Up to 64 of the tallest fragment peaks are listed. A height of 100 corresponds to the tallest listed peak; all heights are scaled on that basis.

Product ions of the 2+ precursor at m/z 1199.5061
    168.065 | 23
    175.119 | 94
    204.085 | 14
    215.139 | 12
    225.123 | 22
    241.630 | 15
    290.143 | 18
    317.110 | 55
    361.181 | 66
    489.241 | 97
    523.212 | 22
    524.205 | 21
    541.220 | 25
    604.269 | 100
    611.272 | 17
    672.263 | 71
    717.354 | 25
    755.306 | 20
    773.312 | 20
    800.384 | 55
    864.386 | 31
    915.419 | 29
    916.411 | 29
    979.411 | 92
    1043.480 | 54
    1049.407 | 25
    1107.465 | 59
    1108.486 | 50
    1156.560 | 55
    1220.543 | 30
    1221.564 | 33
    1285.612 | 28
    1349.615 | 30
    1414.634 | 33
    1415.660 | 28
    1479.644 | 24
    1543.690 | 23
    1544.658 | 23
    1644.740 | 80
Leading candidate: ELGENM[Oxidation]TEEELQDM[Oxidation]IDQADR
Posterior probability: 0.99
Modifications: oxidation on M6 and oxidation on M14; Precursor mass error: +1.2 ppm; Bond coverage: 11 of 19; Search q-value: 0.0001; Organism: Phaeocystis antarctica; Order not fixed by the main ion series: E1-E9
Matched peaks:
y1 175.12
a2 215.14
b2-H2O 225.12
y2 290.14
y3 361.18
y4 489.24
y5 604.27
b6-H2O 672.26
y6 717.35
b7-H2O 773.31
y7-CH4SO 800.38
y7 864.39
y8-CH4SO 915.42
y8 979.41
b9 1049.41
y9 1107.47
y10-CH4SO 1156.56
y10 1220.54
y11 1349.62
y12-CH4SO 1414.63
y13-CH4SO 1543.69
y14-CH4SO 1644.74

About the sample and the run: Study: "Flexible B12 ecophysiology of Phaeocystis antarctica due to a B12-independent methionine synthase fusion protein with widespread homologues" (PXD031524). Species: Phaeocystis antarctica. The study examines how the Antarctic haptophyte Phaeocystis antarctica responds to a matrix of iron and vitamin B12 conditions, testing whether it requires B12. Cultures were analysed by label-free shotgun proteomics with proteogenomics, which detected a B12-independent methionine synthase fusion protein (MetE-fusion). The enzyme used for digestion was trypsin. Acquisition instrument: Q Exactive.